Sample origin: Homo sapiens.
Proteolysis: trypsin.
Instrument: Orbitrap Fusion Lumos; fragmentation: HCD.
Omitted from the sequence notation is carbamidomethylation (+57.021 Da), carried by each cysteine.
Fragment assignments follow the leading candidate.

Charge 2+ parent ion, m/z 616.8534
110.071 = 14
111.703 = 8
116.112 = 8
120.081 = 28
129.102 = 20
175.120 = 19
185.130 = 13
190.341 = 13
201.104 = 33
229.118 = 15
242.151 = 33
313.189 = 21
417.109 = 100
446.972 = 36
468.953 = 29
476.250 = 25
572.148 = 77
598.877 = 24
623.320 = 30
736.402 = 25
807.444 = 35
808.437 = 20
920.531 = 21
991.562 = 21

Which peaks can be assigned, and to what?
120.081 is Imm-F; 129.102 is y1-H2O; 242.151 is b3; 313.189 is b4; 476.250 is y5; 623.320 is y6; 736.402 is y7; 807.444 is y8; 920.531 is y9; 991.562 is y10

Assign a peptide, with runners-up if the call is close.
AGLALALFGGSQK
ID confidence: secure, 99%

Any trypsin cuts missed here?
Zero missed sites.

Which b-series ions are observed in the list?
b3 and b4.

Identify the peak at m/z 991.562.
What appears at m/z 991.562 is y10, namely the last 10 residues (ALALFGGSQK), charge 1+.

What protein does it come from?
DNA helicase MCM8 (MCM8, Q9UJA3), residues 422 to 434.